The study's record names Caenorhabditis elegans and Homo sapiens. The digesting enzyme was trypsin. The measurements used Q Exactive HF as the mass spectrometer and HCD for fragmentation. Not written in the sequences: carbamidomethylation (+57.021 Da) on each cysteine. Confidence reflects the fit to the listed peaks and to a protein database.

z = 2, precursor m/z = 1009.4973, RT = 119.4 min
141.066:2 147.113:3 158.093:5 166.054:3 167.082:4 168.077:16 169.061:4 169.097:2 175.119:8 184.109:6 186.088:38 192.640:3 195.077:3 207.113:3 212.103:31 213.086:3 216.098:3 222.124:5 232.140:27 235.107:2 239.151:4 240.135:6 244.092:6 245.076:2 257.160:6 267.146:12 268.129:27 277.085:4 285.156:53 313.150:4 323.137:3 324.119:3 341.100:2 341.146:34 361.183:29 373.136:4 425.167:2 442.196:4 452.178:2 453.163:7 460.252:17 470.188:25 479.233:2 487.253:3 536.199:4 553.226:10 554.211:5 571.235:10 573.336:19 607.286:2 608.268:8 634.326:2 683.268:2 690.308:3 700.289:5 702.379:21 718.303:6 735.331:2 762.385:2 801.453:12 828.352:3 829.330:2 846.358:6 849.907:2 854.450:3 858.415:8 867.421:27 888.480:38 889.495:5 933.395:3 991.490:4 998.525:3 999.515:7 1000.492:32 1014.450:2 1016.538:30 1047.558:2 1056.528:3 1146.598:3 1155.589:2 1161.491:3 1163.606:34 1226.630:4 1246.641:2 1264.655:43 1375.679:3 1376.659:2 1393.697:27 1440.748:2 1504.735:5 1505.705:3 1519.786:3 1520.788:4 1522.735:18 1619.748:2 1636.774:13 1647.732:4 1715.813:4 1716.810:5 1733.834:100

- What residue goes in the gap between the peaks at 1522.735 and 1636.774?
  The peaks are 114.039 apart, matching asparagine (N) with residue mass 114.043.

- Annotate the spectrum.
  158.093: a2
168.077: b2-H2O
169.061: b2-NH3
175.119: y1
184.109: internal PN-CO
186.088: b2
212.103: internal PN
216.098: internal QS
232.140: y2
244.092: internal NE
257.160: a3
267.146: b3-H2O
268.129: b3-NH3
285.156: b3
323.137: internal PNE-H2O
341.146: internal PNE
361.183: y3
373.136: internal NEE
460.252: y4
470.188: internal PNEE
571.235: internal PNEET
573.336: y5
607.286: b6-H2O
608.268: b6-NH3
702.379: y6
718.303: internal PNEETF
801.453: y7
858.415: y15-H2O 2+
867.421: y15 2+
888.480: y8
998.525: y9-H2O
999.515: y9-NH3
1000.492: p-H2O 2+
1016.538: y9
1163.606: y10
1246.641: y11-H2O
1264.655: y11
1375.679: y12-H2O
1376.659: y12-NH3
1393.697: y12
1504.735: y13-H2O
1505.705: y13-NH3
1522.735: y13
1619.748: y14-NH3
1636.774: y14
1715.813: y15-H2O
1716.810: y15-NH3
1733.834: y15

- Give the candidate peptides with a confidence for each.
  QGVPNEETFQSVELVEGR
Posterior probability: 99%

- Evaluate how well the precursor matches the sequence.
  That is an error of +2.4 ppm, since the calculated m/z is 1009.4949.

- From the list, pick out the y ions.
  y1, y2, y3, y4, y5, y6, y7, y8, y9, y10, y11, y12, y13, y14 and y15.

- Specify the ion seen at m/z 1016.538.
  m/z 1016.538 is labelled y9, which refers to the last 9 residues (QSVELVEGR), charge 1+.

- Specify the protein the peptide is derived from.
  Calponin-homology (CH) domain-containing protein (cpn-3, O01542, Caenorhabditis elegans), residues 99 to 116.